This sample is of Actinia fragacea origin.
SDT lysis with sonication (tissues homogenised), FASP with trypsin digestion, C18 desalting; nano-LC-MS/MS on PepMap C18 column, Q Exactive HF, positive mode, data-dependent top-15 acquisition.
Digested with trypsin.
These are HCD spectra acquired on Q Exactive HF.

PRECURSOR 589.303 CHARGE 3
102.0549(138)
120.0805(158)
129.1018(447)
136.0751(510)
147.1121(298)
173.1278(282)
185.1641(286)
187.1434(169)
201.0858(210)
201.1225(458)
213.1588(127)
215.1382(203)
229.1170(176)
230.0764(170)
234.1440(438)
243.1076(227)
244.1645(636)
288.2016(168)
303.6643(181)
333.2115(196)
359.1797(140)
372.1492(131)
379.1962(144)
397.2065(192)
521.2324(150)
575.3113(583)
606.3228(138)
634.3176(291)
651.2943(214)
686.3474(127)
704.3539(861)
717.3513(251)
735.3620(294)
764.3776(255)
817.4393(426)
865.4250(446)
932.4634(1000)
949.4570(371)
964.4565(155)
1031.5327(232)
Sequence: YKDNITVDLENQVSK (99%)
Share of listed intensity explained: 75%
Cleavages seen: 10 of 14
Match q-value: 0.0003
Measured neutral mass: 1764.887 Da
Order taken from the database: Y1-N4, N11-Q12
Fragment assignments: 102.05 (immonium E); 129.10 (y1-18); 136.08 (immonium Y); 147.11 (y1); 173.13 (internal TV-28); 187.14 (internal IT-28); 201.12 (internal TV); 215.14 (internal IT); 229.12 (internal DL); 230.08 (internal DN); 234.14 (y2); 243.11 (internal NQ); 333.21 (y3); 359.18 (b6-18^2); 372.15 (internal ENQ); 379.20 (a3); 521.23 (b4); 575.31 (y5); 606.32 (a5); 634.32 (b5); 686.35 (y6-18); 704.35 (y6); 717.35 (b12^2); 735.36 (b6); 817.44 (y7); 932.46 (y8); 949.46 (b8); 1031.53 (y9)